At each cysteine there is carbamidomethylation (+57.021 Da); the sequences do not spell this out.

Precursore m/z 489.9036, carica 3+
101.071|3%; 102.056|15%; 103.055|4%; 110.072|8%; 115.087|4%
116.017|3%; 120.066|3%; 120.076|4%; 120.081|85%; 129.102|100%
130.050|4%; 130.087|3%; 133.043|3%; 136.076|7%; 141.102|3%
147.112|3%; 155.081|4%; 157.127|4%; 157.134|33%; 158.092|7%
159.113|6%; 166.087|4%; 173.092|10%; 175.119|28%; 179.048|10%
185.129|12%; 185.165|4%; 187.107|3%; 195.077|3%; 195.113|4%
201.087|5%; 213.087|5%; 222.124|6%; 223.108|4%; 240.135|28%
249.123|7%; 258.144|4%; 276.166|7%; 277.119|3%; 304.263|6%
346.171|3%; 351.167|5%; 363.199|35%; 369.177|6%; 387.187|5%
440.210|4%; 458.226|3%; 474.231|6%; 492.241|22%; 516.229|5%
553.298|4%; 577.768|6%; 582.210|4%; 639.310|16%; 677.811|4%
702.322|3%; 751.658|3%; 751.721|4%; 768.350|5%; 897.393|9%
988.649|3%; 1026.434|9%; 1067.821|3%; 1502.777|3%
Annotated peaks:
y1	175.119
y2	276.166
y3	363.199
y4	492.241
y5	639.310
y6	768.350
y7	897.393
y8	1026.434
y9²⁺	577.768
y11²⁺	677.811
b2	185.129
y1-NH3	158.092
y3-NH3	346.171
y4-H2O	474.231
b5-H2O	553.298
a2	157.134
internal-AE-CO	173.092
internal-AE	201.087
internal-EK-H2O	240.135
internal-EF-CO	249.123
internal-EK	258.144
internal-EF	277.119
internal-EKE-H2O	369.177
internal-EKE	387.187
internal-AEKE	458.226
internal-EKEE	516.229
imm(E)	102.056
imm(F)	120.081
Proposed sequence: LAEKEEEFESTR (low); alternatively IAEKEEEFESTR (low)
The sequence fits with Ile and with Leu.

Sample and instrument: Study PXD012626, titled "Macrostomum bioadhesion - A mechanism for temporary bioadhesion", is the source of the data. Sample source (organism): Macrostomum lignano. Recorded for this sample: strain: DV1. The protease here was trypsin. Spectra were recorded on Q Exactive using HCD fragmentation.